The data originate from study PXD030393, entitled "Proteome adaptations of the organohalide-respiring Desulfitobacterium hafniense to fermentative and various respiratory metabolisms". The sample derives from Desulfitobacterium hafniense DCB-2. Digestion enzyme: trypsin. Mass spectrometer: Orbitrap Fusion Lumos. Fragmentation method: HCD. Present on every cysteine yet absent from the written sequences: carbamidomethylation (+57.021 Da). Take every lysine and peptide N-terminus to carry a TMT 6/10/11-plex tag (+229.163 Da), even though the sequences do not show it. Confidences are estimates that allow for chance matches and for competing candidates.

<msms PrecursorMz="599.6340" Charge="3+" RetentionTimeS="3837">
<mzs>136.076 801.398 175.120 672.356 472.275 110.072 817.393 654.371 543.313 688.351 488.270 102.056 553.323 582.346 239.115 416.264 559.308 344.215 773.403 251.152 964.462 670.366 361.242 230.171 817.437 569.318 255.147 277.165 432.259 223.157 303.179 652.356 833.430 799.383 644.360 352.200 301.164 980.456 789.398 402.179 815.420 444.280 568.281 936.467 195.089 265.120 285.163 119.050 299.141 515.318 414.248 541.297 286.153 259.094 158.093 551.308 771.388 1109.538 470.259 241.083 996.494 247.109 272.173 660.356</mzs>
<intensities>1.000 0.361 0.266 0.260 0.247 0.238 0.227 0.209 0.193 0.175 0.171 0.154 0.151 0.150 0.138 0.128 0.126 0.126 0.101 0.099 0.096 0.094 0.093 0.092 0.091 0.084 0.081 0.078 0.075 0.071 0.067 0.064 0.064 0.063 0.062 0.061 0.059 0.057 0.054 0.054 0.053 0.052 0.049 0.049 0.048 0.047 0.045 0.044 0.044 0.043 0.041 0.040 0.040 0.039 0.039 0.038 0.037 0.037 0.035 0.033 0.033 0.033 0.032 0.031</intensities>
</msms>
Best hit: NQAEEYYTH[Oxidation]LQR (medium)
Assignments: {"102.056": "Imm-E", "110.072": "Imm-H", "136.076": "Imm-Y", "158.093": "y1-NH3", "175.120": "y1", "230.171": "intact tag", "241.083": "internal EE-H2O", "247.109": "internal YT-H2O", "259.094": "internal EE", "265.120": "internal YT", "285.163": "y4(2+)", "286.153": "y2-NH3", "303.179": "y2", "344.215": "b1", "416.264": "y3", "444.280": "a2", "472.275": "b2", "515.318": "a3", "543.313": "b3", "551.308": "y4-H2O", "569.318": "y4", "644.360": "a4", "652.356": "y5-H2O", "670.366": "y5", "672.356": "b4", "773.403": "a5", "801.398": "b5", "815.420": "y6-H2O", "833.430": "y6", "936.467": "a6", "964.462": "b6", "996.494": "y7"}